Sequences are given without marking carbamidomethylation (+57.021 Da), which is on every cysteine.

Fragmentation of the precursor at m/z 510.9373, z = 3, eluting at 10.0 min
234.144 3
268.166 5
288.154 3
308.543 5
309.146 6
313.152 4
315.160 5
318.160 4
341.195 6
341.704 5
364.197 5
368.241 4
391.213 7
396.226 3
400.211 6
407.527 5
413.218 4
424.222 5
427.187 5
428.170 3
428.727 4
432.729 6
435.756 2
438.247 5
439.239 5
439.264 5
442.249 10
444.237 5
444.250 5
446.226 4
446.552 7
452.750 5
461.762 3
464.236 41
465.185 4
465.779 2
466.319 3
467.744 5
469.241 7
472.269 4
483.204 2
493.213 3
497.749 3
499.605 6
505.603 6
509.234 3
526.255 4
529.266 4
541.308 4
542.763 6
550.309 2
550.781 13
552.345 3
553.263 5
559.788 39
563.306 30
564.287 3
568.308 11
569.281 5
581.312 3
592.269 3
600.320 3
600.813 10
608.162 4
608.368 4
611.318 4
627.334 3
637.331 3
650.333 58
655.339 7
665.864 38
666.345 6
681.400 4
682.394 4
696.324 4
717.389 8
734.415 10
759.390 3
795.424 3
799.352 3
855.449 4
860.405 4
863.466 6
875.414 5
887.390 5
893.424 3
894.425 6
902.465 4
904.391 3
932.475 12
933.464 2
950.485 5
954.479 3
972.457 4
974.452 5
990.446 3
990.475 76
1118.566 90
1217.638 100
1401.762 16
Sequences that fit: {"EAIVKPNESVTESK": "confident"}
Modified residues: none; Elemental formula: C65H111N17O25; Calculated monoisotopic mass: 1529.7937 Da; Bond coverage: 10 of 13; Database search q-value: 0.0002; Stretches of unproven order: N7-E8, T11-E12, S13-K14
Peak assignments: 234.144 = y2 | 288.154 = SVT internal | 432.729 = b8-NH3 2+ | 439.264 = VKPN internal | 446.226 = y4-H2O | 464.236 = y4 | 469.241 = KPNE internal | 550.781 = y10-H2O 2+ | 559.788 = y10 2+ | 563.306 = y5 | 600.320 = y11-H2O 2+ | 600.813 = y11-NH3 2+ | 650.333 = y6 | 665.864 = y12 2+ | 734.415 = b7-H2O | 863.466 = b8-H2O | 875.414 = y8-H2O | 893.424 = y8 | 950.485 = b9-H2O | 972.457 = y9-H2O | 990.475 = y9 | 1118.566 = y10 | 1217.638 = y11 | 1401.762 = y13

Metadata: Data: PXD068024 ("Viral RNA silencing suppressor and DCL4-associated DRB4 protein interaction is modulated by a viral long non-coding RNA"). The specimen is from Nicotiana benthamiana. Experimental condition: material: leaf; treatment: TurboID-EYFP-p14 (bait); extract: streptavidin enrichment of biotinylated proteins; dose: 200 µM biotin; time: 40 h post-infiltration plus 6 h biotin; method: timsTOF Pro 2, DDA. Cleavage enzyme: trypsin.